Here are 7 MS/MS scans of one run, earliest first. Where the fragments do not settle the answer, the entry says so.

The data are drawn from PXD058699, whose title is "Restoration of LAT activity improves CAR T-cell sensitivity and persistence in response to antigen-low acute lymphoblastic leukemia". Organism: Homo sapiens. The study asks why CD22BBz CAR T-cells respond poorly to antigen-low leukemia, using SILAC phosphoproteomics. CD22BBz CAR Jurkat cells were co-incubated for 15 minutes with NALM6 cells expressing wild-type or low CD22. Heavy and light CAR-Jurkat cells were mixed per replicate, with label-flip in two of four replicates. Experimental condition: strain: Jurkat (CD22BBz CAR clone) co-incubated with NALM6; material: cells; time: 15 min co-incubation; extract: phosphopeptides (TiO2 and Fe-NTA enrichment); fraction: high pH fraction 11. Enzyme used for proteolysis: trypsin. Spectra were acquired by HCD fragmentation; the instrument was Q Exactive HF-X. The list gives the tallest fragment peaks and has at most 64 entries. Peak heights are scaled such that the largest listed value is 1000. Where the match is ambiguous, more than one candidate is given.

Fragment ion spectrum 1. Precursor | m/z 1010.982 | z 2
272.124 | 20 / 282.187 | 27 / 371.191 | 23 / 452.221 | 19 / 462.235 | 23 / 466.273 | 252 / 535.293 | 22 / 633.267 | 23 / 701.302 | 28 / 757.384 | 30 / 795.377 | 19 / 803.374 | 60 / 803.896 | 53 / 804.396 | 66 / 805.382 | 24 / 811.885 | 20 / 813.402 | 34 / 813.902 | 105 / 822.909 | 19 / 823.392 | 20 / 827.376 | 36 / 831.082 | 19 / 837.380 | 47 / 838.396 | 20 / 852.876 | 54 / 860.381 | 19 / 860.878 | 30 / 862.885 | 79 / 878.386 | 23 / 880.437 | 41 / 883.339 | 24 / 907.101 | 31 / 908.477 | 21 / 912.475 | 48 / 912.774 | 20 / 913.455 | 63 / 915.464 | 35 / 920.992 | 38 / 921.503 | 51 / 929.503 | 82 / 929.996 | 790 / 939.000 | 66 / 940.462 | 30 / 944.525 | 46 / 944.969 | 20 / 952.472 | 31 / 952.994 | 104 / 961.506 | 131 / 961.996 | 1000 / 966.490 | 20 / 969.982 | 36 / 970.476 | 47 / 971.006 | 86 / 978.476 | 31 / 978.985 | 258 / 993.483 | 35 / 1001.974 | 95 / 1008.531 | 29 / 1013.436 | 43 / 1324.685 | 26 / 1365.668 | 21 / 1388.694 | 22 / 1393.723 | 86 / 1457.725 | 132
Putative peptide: AAEVVASAM(ox)R(+6)PGPES(ph)PSTR(+6)
Confidence in the match: 75%
Precursor neutral mass: 2019.949 Da
Fragment matches: 282.187 (y2+ +TR(+6)), 466.273 (y4+ +PS), 633.267 (y5+ +S(ph)), 1013.436 (y9+), 272.124 (b3+ +AAE), 371.191 (b4+ +V), 1008.531 (b10+), 1388.694 (b14+), 535.293 (y5-H3PO4+), 915.464 (y9-H3PO4+), 944.525 (b10-CH4SO+), 1457.725 (b15-H3PO4+), 961.996 (prec-H3PO4++), 978.985 (prec-CH4SO++), 1001.974 (prec-H2O++)

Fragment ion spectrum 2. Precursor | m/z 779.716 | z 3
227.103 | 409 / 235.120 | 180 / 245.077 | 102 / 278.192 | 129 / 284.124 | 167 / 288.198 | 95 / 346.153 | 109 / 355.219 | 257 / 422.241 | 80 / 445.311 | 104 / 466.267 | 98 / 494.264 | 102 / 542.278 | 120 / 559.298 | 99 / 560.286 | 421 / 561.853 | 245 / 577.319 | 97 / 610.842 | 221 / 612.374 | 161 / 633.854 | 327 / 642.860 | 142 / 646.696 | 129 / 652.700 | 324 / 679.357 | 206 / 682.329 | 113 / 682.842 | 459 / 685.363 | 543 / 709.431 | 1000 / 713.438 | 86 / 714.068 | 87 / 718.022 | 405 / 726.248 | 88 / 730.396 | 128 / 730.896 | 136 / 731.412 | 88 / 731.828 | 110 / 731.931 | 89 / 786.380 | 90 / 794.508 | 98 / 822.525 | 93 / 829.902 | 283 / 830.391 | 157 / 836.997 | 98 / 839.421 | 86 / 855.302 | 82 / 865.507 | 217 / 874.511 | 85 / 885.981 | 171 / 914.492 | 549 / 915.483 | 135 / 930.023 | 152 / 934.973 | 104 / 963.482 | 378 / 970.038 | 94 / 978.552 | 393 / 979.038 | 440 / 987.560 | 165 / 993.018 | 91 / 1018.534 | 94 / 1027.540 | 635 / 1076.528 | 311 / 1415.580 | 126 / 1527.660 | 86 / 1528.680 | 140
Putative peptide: GQPEGPLPSSS(ph)PR(+6)S(ph)PSGLR(+6)PR(+6)
Confidence in the match: 75%
Not ruled out: GQPEGPLPSSS(ph)PR(+6)SPS(ph)GLR(+6)PR(+6) (5%)
The peaks do not settle the modification site.
Precursor neutral mass: 2336.126 Da
Fragment matches, taking the likeliest candidate: 278.192 (y2+ +PR(+6)), 794.508 (y7+), 610.842 (y10++ +PR(+6)S(ph)), 829.902 (y14++), 934.973 (y16++ +PL), 963.482 (y17++ +G), 1076.528 (y19++ +PE), 718.022 (y19+++), 561.853 (y10-H3PO4++), 885.981 (y16-H3PO4++), 914.492 (y17-H3PO4++), 1027.540 (y19-H3PO4++), 284.124 (int. PEG), 494.264 (int. PEGPL)

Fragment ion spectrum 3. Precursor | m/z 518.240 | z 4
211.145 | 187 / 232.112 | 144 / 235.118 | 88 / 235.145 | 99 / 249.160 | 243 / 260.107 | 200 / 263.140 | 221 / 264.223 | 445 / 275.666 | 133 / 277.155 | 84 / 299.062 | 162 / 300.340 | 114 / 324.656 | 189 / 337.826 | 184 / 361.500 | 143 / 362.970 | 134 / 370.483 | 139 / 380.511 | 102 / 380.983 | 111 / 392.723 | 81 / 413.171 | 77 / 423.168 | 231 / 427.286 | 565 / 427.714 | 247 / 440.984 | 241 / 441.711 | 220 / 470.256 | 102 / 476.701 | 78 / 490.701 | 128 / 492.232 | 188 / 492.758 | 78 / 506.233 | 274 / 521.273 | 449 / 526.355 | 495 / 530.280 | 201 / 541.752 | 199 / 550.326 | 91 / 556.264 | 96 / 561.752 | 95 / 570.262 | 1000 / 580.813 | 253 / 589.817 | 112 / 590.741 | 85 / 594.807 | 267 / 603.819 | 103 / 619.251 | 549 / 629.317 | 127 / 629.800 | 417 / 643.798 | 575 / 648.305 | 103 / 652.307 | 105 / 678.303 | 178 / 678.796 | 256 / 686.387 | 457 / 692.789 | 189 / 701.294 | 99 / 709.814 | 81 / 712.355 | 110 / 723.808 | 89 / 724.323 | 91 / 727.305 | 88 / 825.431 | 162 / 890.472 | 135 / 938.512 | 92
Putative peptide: S(ph)R(+6)SR(+6)S(ph)PHEAGFC(cam)VYLK(+4)
Confidence in the match: 55%
Not ruled out: SR(+6)S(ph)R(+6)S(ph)PHEAGFC(cam)VYLK(+4) (30%); S(ph)R(+6)S(ph)R(+6)SPHEAGFC(cam)VYLK(+4) (15%)
The peaks do not settle the modification site.
Protein: RNA-binding protein 12 (RBM12, Q9NTZ6) | Protein's organism: Homo sapiens | Precursor neutral mass: 2068.931 Da
Fragment matches, taking the likeliest candidate: 264.223 (y2+ +LK(+4)), 427.286 (y3+ +Y), 526.355 (y4+ +V), 686.387 (y5+ +C(cam)), 890.472 (y7+ +GF), 490.701 (b7++), 370.483 (b8+++ +E), 590.741 (b9++ +A), 619.251 (b10++ +G), 413.171 (b10+++), 692.789 (b11++ +F), 648.305 (b5-H3PO4+), 324.656 (b5-H3PO4++), 441.711 (b7-H3PO4++), 506.233 (b8-H3PO4++), 541.752 (b9-H3PO4++), 570.262 (b10-H3PO4++), 643.798 (b11-H3PO4++), 723.808 (b12-H3PO4++), 232.112 (int. C(cam)V-CO), 235.118 (int. PH), 235.145 (int. VY-CO), 249.160 (int. YL-CO), 260.107 (int. C(cam)V), 263.140 (int. VY), 277.155 (int. YL), 423.168 (int. C(cam)VY)

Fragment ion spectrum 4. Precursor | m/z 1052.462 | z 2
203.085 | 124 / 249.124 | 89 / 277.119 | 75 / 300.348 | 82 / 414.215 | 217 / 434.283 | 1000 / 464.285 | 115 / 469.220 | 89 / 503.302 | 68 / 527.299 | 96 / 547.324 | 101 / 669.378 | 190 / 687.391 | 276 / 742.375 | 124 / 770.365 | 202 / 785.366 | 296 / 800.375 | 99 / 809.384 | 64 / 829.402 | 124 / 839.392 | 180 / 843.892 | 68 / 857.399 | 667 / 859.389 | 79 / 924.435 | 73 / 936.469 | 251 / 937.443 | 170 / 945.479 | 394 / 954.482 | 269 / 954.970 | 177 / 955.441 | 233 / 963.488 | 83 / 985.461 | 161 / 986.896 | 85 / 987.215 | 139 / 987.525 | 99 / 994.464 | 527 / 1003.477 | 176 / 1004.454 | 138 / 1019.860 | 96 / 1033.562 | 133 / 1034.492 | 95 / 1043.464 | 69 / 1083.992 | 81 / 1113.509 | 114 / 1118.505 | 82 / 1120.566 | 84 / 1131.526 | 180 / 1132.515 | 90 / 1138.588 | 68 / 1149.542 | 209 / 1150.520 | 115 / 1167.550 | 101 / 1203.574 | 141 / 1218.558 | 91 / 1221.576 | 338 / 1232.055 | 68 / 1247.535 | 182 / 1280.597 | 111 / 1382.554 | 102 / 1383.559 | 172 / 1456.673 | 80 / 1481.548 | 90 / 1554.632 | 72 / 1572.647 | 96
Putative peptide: AMVSPFHSPPST(ph)PSS(ph)PGVR(+6)
Confidence in the match: 70%
Not ruled out: AMVSPFHSPPS(ph)TPSS(ph)PGVR(+6) (15%)
The peaks do not settle the modification site.
Protein: CapZ-interacting protein (RCSD1, Q6JBY9) | Protein's organism: Homo sapiens | Precursor neutral mass: 2102.909 Da
Fragment matches, taking the likeliest candidate: 434.283 (y4+), 785.366 (y7+ +PSS(ph)), 203.085 (b2+ +AM), 770.365 (b7+), 857.399 (b8+ +S), 503.302 (y5-H3PO4+), 687.391 (y7-H3PO4+), 955.441 (y9-H3PO4+), 1149.542 (y11-H3PO4+), 809.384 (y15-H3PO4++), 839.392 (b8-H2O+), 1221.576 (b12-H3PO4+), 1572.647 (b15-H3PO4+), 742.375 (a7+), 829.402 (a8+), 1003.477 (prec-H3PO4++), 469.220 (int. SPFH)

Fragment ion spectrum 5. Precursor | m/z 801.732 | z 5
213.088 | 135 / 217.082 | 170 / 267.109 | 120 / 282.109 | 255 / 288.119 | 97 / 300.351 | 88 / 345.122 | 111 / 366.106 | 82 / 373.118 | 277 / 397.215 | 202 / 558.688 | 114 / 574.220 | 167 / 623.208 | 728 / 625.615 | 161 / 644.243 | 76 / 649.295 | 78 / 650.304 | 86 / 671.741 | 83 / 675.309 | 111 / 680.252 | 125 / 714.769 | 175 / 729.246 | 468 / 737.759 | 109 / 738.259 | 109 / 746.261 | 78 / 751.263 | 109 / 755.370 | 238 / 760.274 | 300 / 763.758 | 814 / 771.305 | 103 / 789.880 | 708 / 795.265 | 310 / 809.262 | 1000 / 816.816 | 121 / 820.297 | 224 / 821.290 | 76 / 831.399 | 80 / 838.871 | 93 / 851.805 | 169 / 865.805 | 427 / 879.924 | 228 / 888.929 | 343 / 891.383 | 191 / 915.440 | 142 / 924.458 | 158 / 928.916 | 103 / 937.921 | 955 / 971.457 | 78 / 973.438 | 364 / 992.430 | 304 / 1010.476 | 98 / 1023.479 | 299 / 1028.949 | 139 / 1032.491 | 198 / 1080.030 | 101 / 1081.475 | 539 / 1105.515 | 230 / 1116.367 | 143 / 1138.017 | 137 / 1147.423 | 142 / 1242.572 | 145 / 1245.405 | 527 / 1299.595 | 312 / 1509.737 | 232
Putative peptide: HETS(ph)DHEAEEPDC(cam)IISEAPTS(ph)PLGHLTSEYDTDR(+6)
Confidence in the match: 55%
Not ruled out: HET(ph)SDHEAEEPDC(cam)IISEAPTS(ph)PLGHLTSEYDTDR(+6) (40%)
The peaks do not settle the modification site.
Protein: Dynamin-binding protein (DNMBP, Q6XZF7) | Protein's organism: Homo sapiens | Precursor neutral mass: 4003.624 Da
Fragment matches, taking the likeliest candidate: 397.215 (y3+ +TDR(+6)), 675.309 (y5+ +YD), 891.383 (y7+ +SE), 992.430 (y8+ +T), 1105.515 (y9+ +L), 1242.572 (y10+ +H), 1299.595 (y11+ +G), 650.304 (y11++), 1509.737 (y13+ +PL), 755.370 (y13++), 838.871 (y14++ +S(ph)), 937.921 (y16++ +PT), 625.615 (y16+++), 973.438 (y17++ +A), 649.295 (y17+++), 1081.475 (y19++ +SE), 1138.017 (y20++ +I), 267.109 (b2+ +HE), 1116.367 (b9+), 558.688 (b9++), 1245.405 (b10+ +E), 623.208 (b10++), 671.741 (b11++ +P), 729.246 (b12++ +D), 809.262 (b13++ +C(cam)), 865.805 (b14++ +I), 644.243 (b16+++ +IS), 789.880 (y14-H3PO4++), 888.929 (y16-H3PO4++), 928.916 (y16-H2O++), 924.458 (y17-H3PO4++), 1028.949 (y18-H2O++), 1032.491 (y19-H3PO4++), 1147.423 (b10-H3PO4+), 574.220 (b10-H3PO4++), 680.252 (b12-H3PO4++), 760.274 (b13-H3PO4++), 816.816 (b14-H3PO4++), 213.088 (int. PD), 217.082 (int. SE), 288.119 (int. SEA), 366.106 (int. PTS(ph)), 373.118 (int. PDC(cam))

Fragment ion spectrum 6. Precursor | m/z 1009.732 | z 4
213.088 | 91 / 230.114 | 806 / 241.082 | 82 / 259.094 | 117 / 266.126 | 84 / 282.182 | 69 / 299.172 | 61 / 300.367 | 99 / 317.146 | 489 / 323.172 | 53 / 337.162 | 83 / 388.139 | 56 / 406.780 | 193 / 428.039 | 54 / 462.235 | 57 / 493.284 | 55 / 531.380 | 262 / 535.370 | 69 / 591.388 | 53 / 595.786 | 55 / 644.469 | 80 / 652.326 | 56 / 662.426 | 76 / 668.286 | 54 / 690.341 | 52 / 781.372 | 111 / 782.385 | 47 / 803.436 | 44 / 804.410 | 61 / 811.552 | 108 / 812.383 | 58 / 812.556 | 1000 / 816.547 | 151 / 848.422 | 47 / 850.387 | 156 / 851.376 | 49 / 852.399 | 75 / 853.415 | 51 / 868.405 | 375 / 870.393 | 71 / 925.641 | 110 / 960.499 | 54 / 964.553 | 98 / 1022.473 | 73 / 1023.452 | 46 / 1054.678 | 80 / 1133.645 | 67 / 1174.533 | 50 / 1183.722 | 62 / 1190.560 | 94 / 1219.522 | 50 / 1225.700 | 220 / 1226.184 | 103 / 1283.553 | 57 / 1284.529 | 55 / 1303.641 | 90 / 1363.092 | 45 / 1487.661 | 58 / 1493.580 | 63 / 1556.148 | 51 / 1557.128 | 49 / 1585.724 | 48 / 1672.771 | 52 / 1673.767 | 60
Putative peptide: HQAPSM(ox)LSPGPALSS(ph)DSDK(+4)EGEDEGTEEELPALPVLAK(+4)
Confidence in the match: 30%
Not ruled out: HQAPSM(ox)LSPGPALSSDS(ph)DK(+4)EGEDEGTEEELPALPVLAK(+4) (30%); HQAPSM(ox)LSPGPALS(ph)SDSDK(+4)EGEDEGTEEELPALPVLAK(+4) (15%); HQAPSM(ox)LSPGPALSSDSDK(+4)EGEDEGT(ph)EEELPALPVLAK(+4) (10%)
The peaks do not settle the modification site.
Protein: Mitogen-activated protein kinase-binding protein 1 (MAPKBP1, O60336) | Protein's organism: Homo sapiens | Precursor neutral mass: 4034.899 Da
Fragment matches, taking the likeliest candidate: 531.380 (y5+), 644.469 (y6+ +L), 812.556 (y8+ +PA), 406.780 (y8++), 925.641 (y9+ +L), 1054.678 (y10+ +E), 1183.722 (y11+ +E), 266.126 (b2+ +HQ), 337.162 (b3+ +A), 668.286 (b6+ +PSM(ox)), 781.372 (b7+ +L), 868.405 (b8+ +S), 1022.473 (b10+ +PG), 1190.560 (b12+ +PA), 595.786 (b12++), 1303.641 (b13+ +L), 652.326 (b13++), 1283.553 (b24++), 1556.148 (b29++), 850.387 (b8-H2O+), 851.376 (b8-NH3+), 241.082 (int. EE-H2O), 259.094 (int. EE), 282.182 (int. PAL), 323.172 (int. PGPA), 388.139 (int. EEE), 591.388 (int. PALPVL)

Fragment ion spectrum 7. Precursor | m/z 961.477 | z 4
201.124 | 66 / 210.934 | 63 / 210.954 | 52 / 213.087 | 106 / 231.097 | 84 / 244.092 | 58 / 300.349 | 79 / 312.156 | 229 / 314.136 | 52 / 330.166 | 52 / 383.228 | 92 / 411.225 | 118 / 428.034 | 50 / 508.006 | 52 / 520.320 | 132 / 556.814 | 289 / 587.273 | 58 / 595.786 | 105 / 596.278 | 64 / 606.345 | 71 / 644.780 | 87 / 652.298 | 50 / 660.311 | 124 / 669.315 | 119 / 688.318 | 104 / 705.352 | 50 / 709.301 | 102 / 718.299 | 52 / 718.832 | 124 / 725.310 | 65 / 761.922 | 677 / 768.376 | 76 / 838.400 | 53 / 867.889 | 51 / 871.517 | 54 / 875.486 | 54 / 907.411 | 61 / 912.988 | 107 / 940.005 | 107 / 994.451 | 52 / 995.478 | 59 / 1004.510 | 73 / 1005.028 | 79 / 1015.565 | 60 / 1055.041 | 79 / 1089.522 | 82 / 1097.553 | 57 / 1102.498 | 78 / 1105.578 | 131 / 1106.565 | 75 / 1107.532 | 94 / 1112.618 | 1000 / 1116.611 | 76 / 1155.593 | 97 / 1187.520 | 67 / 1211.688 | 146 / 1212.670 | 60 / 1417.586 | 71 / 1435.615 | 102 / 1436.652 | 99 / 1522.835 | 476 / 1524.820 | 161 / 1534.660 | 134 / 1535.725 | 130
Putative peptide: VEHTEELS(ph)SITEVVTTEENIPDVVPGSHLTPIER(+6)
Confidence in the match: 60%
Not ruled out: VEHTEELSS(ph)ITEVVTTEENIPDVVPGSHLTPIER(+6) (35%)
The peaks do not settle the modification site.
Protein: Interferon gamma receptor 1 (IFNGR1, P15260) | Protein's organism: Homo sapiens | Precursor neutral mass: 3841.879 Da
Fragment matches, taking the likeliest candidate: 520.320 (y4+), 871.517 (y7+ +HLT), 1015.565 (y9+ +GS), 1112.618 (y10+ +P), 556.814 (y10++), 1211.688 (y11+ +V), 606.345 (y11++), 1522.835 (y14+ +PDV), 761.922 (y14++), 875.486 (y16++ +NI), 940.005 (y17++ +E), 1004.510 (y18++ +E), 1055.041 (y19++ +T), 1105.578 (y20++ +T), 596.278 (b5+), 725.310 (b6+ +E), 838.400 (b7+ +L), 1435.615 (b12+), 718.299 (b12++), 1534.660 (b13+ +V), 867.889 (b15++ +VT), 907.411 (b8-H3PO4+), 994.451 (b9-H3PO4+), 1107.532 (b10-H3PO4+), 1187.520 (b10-H2O+), 644.780 (b11-H2O++), 1417.586 (b12-H2O+), 669.315 (b12-H3PO4++), 709.301 (b12-H2O++), 768.376 (b14-H3PO4++), 201.124 (a2+), 213.087 (int. PD), 231.097 (int. TE), 244.092 (int. EN), 312.156 (int. PDV), 330.166 (int. TEV), 411.225 (int. PDVV)